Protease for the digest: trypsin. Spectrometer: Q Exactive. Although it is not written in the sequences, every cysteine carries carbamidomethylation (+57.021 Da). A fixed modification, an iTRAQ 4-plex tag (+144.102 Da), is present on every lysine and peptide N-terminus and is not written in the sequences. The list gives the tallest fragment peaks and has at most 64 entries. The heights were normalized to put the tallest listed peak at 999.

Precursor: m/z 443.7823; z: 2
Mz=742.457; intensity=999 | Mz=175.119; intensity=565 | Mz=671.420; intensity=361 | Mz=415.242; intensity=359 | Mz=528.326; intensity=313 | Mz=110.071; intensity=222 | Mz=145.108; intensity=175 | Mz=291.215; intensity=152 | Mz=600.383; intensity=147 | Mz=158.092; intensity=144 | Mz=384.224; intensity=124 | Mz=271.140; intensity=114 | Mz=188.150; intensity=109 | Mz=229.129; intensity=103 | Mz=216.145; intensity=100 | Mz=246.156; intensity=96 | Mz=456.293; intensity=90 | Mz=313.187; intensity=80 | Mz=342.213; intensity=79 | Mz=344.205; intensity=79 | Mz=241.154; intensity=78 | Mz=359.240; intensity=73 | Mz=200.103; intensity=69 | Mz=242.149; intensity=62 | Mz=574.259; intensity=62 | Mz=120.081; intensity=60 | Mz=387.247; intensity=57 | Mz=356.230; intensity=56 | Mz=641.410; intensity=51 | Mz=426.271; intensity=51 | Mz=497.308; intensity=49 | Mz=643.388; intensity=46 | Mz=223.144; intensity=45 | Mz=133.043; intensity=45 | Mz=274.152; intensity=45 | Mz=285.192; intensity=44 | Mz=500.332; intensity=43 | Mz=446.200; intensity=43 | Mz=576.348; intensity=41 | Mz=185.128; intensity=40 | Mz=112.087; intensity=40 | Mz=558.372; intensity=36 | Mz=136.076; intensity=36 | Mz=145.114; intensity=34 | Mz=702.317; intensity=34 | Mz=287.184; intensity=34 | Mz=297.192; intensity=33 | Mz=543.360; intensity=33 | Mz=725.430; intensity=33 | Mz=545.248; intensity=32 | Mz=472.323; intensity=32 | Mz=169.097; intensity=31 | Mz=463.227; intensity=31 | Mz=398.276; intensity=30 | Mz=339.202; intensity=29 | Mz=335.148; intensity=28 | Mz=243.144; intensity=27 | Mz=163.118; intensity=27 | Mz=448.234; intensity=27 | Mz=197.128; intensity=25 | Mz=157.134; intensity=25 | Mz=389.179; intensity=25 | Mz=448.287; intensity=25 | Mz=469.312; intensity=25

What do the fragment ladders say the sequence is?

From precursor m/z 443.7823 and charge 2+, the neutral mass comes to 885.550 Da.

Stepping through the y ions from the C-terminus, beginning from water plus a proton (19.018):
y1 175.119: +156.101 = R
y2 246.156: +71.037 = A
y3 359.240: +113.084 = L/I
y4 472.323: +113.083 = L/I
y5 543.360: +71.037 = A
y6 600.383: +57.023 = G
y7 671.420: +71.037 = A
Gap between the last y ion and the whole peptide (MH+): 215.14 = A with the terminal +144.10

Beginning at a proton (1.007), read the b ions from the N-terminus:
b1 216.145: +215.138 = A with the terminal +144.10
b2 287.184: +71.039 = A
b3 344.205: +57.021 = G
b4 415.242: +71.037 = A
b5 528.326: +113.084 = L/I
b6 641.410: +113.084 = L/I
The gap from the last b ion to the whole peptide (MH+, less water) is 227.14, which corresponds to a gap that may be A + R, or L/I + N, or Q + V (this step gives no order)

It matches AAGALLAR, which is 885.552 Da by calculation. The mass differences alone cannot distinguish L from I.

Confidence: very strong, 99%
Peak annotations:
* 112.087 = imm(R-17)
* 145.108 = intact tag
* 157.134 = internal-AL-28
* 158.092 = y1-17
* 175.119 = y1
* 185.128 = internal-AL
* 188.150 = a1
* 200.103 = internal-AGA
* 216.145 = b1
* 229.129 = y2-17
* 242.149 = internal-GAL
* 246.156 = y2
* 287.184 = b2
* 313.187 = internal-AGAL
* 342.213 = y3-17
* 344.205 = b3
* 359.240 = y3
* 387.247 = a4
* 415.242 = b4
* 472.323 = y4
* 500.332 = a5
* 528.326 = b5
* 543.360 = y5
* 600.383 = y6
* 641.410 = b6
* 671.420 = y7